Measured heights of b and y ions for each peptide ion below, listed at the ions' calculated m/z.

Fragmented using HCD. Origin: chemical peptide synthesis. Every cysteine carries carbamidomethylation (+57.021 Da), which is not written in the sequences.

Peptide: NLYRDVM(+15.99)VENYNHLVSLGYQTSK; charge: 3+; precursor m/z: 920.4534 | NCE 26
(234.1448, 20) (y2)
(335.1925, 20) (y3)
(616.8353, 40) (y11 2+)
(683.3359, 40) (y6)
(812.4099, 20) (y14 2+)
(832.8779, 80) (b13 2+)
(883.4520, 60) (y8)
(889.4200, 100) (b14 2+)
(938.9542, 80) (b15 2+)
(982.5204, 100) (y9)
(1067.5229, 20) (b18 2+)
(1095.6045, 40) (y10)
(1527.6897, 20) (b12)

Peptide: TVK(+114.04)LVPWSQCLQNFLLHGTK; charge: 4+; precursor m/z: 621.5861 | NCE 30
(147.1128, 6) (y1)
(201.1234, 22) (b2)
(248.1605, 3) (y2)
(278.6763, 2) (b4 2+)
(305.1819, 22) (y3)
(376.7369, 5) (b6 2+)
(408.2423, 3) (y7 2+)
(442.2408, 27) (y4)
(443.2613, 17) (b3)
(465.2638, 5) (y8 2+)
(529.2931, 9) (y9 2+)
(555.3250, 22) (y5)
(556.3453, 30) (b4)
(585.8351, 10) (y10 2+)
(610.3103, 51) (y15 3+)
(643.3331, 4) (y16 3+)
(655.4138, 58) (b5)
(657.3372, 8) (b10 2+)
(665.8505, 39) (y11 2+)
(668.4090, 22) (y6)
(729.8798, 20) (y12 2+)
(752.4665, 12) (b6)
(761.7404, 8) (y18 3+)
(773.3958, 74) (y13 2+)
(815.4774, 11) (y7)
(866.4354, 29) (y14 2+)
(914.9618, 100) (y15 2+)
(929.5203, 29) (y8)
(938.5458, 5) (b7)
(964.4960, 4) (y16 2+)
(965.0062, 8) (b15 2+)
(1025.5779, 4) (b8)
(1057.5789, 21) (y9)
(1170.6630, 9) (y10)
(1330.6936, 5) (y11)

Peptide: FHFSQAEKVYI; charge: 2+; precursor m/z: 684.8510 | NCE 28
(132.1019, 4) (y1)
(285.1346, 100) (b2)
(295.1652, 33) (y2)
(432.2030, 27) (b3)
(488.2378, 11) (b8 2+)
(522.3286, 5) (y4)
(537.7720, 33) (b9 2+)
(611.3168, 20) (y10 2+)
(619.3036, 32) (b10 2+)
(647.2936, 8) (b5)
(718.3307, 11) (b6)
(847.3734, 33) (b7)
(937.4989, 13) (y8)
(975.4683, 23) (b8)
(1074.5367, 29) (b9)
(1084.5674, 38) (y9)
(1237.6000, 5) (b10)

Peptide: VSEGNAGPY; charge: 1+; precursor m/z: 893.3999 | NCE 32
(182.0812, 2) (y1)
(187.1077, 4) (b2)
(279.1339, 100) (y2)
(316.1503, 2) (b3)
(336.1554, 32) (y3)
(373.1718, 3) (b4)
(407.1925, 6) (y4)
(487.2147, 7) (b5)
(521.2354, 2) (y5)
(558.2518, 16) (b6)
(578.2569, 3) (y6)
(615.2733, 7) (b7)
(707.2995, 1) (y7)
(794.3315, 1) (y8)

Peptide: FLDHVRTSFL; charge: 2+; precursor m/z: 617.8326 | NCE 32
(132.1019, 10) (y1)
(261.1598, 14) (b2)
(279.1703, 12) (y2)
(376.1867, 6) (b3)
(384.7112, 3) (b6 2+)
(430.2429, 40) (y7 2+)
(435.2350, 3) (b7 2+)
(478.7511, 27) (b8 2+)
(487.7563, 26) (y8 2+)
(513.2456, 10) (b4)
(544.2984, 18) (y9 2+)
(552.2853, 10) (b9 2+)
(612.3140, 5) (b5)
(623.3511, 32) (y5)
(722.4196, 49) (y6)
(768.4152, 2) (b6)
(859.4785, 55) (y7)
(869.4628, 3) (b7)
(956.4948, 17) (b8)
(974.5054, 100) (y8)
(1087.5895, 12) (y9)
(1103.5632, 7) (b9)

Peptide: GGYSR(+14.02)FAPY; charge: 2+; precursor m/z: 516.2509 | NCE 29
(182.0812, 1) (y1)
(279.1339, 100) (y2)
(350.1711, 3) (y3)
(377.1876, 3) (b7 2+)
(425.7140, 16) (b8 2+)
(459.2294, 2) (y7 2+)
(535.2623, 3) (b5)
(682.3307, 7) (b6)
(753.3679, 92) (b7)
(754.3882, 23) (y6)
(917.4516, 2) (y7)

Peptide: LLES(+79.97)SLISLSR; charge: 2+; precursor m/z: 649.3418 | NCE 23
(175.1190, 10) (y1)
(227.1754, 37) (b2)
(262.1510, 22) (y2)
(356.2180, 20) (b3)
(375.2350, 16) (y3)
(462.2671, 100) (y4)
(536.2578, 46) (y9 2+)
(575.3511, 54) (y5)
(592.7997, 20) (y10 2+)
(610.2484, 5) (b5)
(688.4352, 14) (y6)
(723.3325, 16) (b6)
(775.4672, 10) (y7)
(836.4165, 19) (b7)
(923.4485, 6) (b8)
(942.4656, 20) (y8)
(1036.5326, 5) (b9)
(1071.5082, 34) (y9)

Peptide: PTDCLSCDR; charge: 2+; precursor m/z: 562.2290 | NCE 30
(175.1190, 17) (y1)
(199.1077, 30) (b2)
(290.1459, 3) (y2)
(314.1347, 18) (b3)
(405.6653, 4) (y6 2+)
(450.1765, 9) (y3)
(474.1653, 11) (b4)
(513.7026, 3) (y8 2+)
(537.2086, 51) (y4)
(587.2494, 4) (b5)
(650.2927, 26) (y5)
(674.2814, 2) (b6)
(810.3233, 48) (y6)
(925.3502, 100) (y7)
(949.3390, 3) (b8)
(1026.3979, 91) (y8)

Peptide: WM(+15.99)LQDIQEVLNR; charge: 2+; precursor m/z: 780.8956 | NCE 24
(175.1190, 10) (y1)
(289.1619, 24) (y2)
(334.1220, 80) (b2)
(402.2459, 41) (y3)
(447.2061, 22) (b3)
(501.3144, 20) (y4)
(575.2646, 17) (b4)
(614.3383, 5) (y10 2+)
(630.3569, 22) (y5)
(687.8559, 12) (y11 2+)
(690.2916, 12) (b5)
(758.4155, 56) (y6)
(803.3756, 15) (b6)
(871.4996, 27) (y7)
(931.4342, 5) (b7)
(986.5266, 49) (y8)
(1060.4768, 5) (b8)
(1114.5851, 44) (y9)
(1159.5452, 10) (b9)
(1227.6692, 100) (y10)
(1272.6293, 2) (b10)
(1374.7046, 5) (y11)

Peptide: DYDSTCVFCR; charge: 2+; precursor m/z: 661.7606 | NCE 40
(175.1190, 85) (y1)
(279.0975, 79) (b2)
(335.1496, 46) (y2)
(394.1245, 28) (b3)
(481.1565, 3) (b4)
(482.2180, 100) (y3)
(581.2864, 68) (y4)
(741.3171, 96) (y5)
(842.3647, 54) (y6)
(929.3968, 96) (y7)
(1044.4237, 81) (y8)